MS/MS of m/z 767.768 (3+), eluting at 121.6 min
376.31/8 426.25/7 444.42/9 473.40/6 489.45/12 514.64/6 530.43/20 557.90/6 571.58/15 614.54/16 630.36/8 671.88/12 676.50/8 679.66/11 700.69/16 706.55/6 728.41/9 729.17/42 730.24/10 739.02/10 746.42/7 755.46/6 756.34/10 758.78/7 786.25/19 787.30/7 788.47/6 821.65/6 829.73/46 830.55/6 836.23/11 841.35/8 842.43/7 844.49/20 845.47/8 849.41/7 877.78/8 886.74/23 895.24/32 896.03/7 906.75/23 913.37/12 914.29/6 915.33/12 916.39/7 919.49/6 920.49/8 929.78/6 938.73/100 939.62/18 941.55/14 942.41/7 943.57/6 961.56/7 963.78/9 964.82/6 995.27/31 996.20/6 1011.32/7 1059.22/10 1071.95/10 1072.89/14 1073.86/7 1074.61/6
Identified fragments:
- 376.31: y1
- 426.25: b4
- 444.42: y4^2
- 473.40: y2
- 530.43: y3
- 557.90: y6^2
- 614.54: y7^2
- 671.88: y8^2
- 728.41: y9^2
- 739.02: y16^3
- 786.25: y10^2
- 829.73: y11^2
- 895.24: y12^2
- 915.33: b15^2
- 938.73: y13^2
- 963.78: b16^2
- 995.27: y14^2
- 1059.22: y15^2
Proposed peptides: {"SPQISMSDIDLNLK[TMT6plex]GPK[TMT6plex]": "99%"}
PTMs: a TMT 6/10/11-plex tag on K14 and a TMT 6/10/11-plex tag on K17
Elemental formula: C95[13C]8H175N23[15N]2O31S
Intensity explained: 44%
Protein: Neuroblast differentiation-associated protein AHNAK (AHNAK, Q09666)
Organism: Homo sapiens
Observed mass: 2300.282 Da
Residues whose order the peaks leave open: N12-L13

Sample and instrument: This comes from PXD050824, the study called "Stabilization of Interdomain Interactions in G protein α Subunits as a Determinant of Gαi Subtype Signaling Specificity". The origin of the sample is Homo sapiens. On-bead tryptic digestion of proximity-labeled proteins, TMT 11-plex labeling, high-pH reversed-phase fractionation into eight fractions; nanoLC C18 50 cm, Orbitrap Fusion with multinotch SPS-MS3 quantitation. The peptides result from digestion with trypsin. Tandem mass spectra were obtained on Orbitrap Fusion by means of CID fragmentation. Fragment m/z values are accurate only to about 0.5.